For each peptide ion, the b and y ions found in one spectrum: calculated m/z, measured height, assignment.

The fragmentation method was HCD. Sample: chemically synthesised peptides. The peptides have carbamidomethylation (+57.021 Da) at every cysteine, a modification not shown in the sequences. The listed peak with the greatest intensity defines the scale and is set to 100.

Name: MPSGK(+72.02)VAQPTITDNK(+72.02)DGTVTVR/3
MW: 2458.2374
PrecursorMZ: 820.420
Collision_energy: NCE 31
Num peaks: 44
175.119 62 y1
229.101 14 b2
274.187 17 y2
287.139 2 b5^2
316.133 23 b3
336.673 4 b6^2
372.191 16 b7^2
373.154 7 b4
374.203 1 y7^2
375.235 50 y3
436.221 13 b8^2
474.261 4 y8^2
474.303 20 y4
484.747 1 b9^2
531.283 21 y9^2
573.270 23 b5
575.351 10 y5
632.373 77 y6
639.320 2 y11^2
672.339 34 b6
695.862 3 y12^2
743.376 29 b7
746.386 1 y13^2
747.400 100 y7
794.912 11 y14^2
856.930 6 b15^2
871.434 66 b8
942.954 1 b17^2
947.516 22 y8
968.487 2 b9
993.478 1 b18^2
1061.559 26 y9
1069.535 12 b10
1093.536 3 b20^2
1164.606 2 y21^2
1176.585 29 y10
1182.619 13 b11
1277.633 41 y11
1283.666 1 b12
1390.717 5 y12
1398.693 6 b13
1491.765 2 y13
1512.736 1 b14
1588.818 2 y14

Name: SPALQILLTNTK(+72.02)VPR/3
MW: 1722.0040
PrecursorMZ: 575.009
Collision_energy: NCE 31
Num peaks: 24
175.119 28 y1
185.092 23 b2
186.124 1 y3^2
256.129 28 b3
272.172 79 y2
286.182 3 y4^2
336.706 15 y5^2
369.213 32 b4
371.240 100 y3
393.727 5 y6^2
444.251 1 y7^2
497.272 49 b5
571.356 62 y4
610.356 71 b6
672.404 37 y5
723.440 48 b7
734.448 3 y12^2
786.447 66 y6
836.524 18 b8
887.495 39 y7
1000.579 20 y8
1051.615 1 b10
1113.663 5 y9
1226.747 5 y10

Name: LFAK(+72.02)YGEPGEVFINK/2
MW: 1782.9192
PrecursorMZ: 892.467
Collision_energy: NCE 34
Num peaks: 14
147.113 38 y1
261.156 83 y2
261.160 83 b2
332.197 15 b3
374.240 23 y3
521.308 42 y4
532.313 15 b4
620.377 19 y5
806.441 8 y7
903.493 100 y8
1032.536 7 y9
1089.557 44 y10
1252.621 56 y11
1263.626 11 b11